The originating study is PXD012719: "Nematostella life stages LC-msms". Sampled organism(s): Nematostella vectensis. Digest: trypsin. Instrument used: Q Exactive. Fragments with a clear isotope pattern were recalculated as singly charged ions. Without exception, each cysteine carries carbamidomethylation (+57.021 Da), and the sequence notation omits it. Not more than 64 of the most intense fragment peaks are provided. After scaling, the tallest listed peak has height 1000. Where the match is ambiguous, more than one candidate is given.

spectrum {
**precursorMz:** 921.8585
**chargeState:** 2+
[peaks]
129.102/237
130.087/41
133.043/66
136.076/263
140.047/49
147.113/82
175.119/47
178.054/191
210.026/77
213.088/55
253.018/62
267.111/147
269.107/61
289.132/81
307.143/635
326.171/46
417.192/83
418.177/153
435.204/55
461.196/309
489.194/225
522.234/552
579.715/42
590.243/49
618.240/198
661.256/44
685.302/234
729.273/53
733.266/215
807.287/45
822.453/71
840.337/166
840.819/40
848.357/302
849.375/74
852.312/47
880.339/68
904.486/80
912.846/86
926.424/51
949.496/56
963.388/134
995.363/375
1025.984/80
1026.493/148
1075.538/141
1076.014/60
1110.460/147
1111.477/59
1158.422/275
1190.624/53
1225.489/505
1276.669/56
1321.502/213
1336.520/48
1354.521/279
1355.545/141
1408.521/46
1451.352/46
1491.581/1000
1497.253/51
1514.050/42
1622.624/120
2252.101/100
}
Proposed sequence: YGMHEDFDYYSQCK, 0.99
Modifications: only the fixed ones | Calculated mass: 1841.7025 Da | Cleavages seen: 13 of 13 | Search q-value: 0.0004 | Precursor neutral mass: 1841.702 Da
Assignments:
* 129.102 = y1-H2O
* 130.087 = y1-NH3
* 133.043 = Imm-C(cam)
* 136.076 = Imm-Y
* 147.113 = y1
* 267.111 = internal-HE
* 269.107 = internal-MH
* 289.132 = y2-H2O
* 307.143 = y2
* 417.192 = y3-H2O
* 418.177 = y3-NH3
* 435.204 = y3
* 461.196 = a4
* 489.194 = b4
* 522.234 = y4
* 579.715 = b9++
* 590.243 = a5
* 618.240 = b5
* 661.256 = b10++
* 685.302 = y5
* 733.266 = b6
* 840.337 = y13++
* 848.357 = y6
* 880.339 = b7
* 912.846 = precursor-H2O++
* 963.388 = y7
* 995.363 = b8
* 1110.460 = y8
* 1158.422 = b9
* 1225.489 = y9
* 1321.502 = b10
* 1336.520 = y10-H2O
* 1354.521 = y10
* 1408.521 = b11
* 1491.581 = y11
* 1622.624 = y12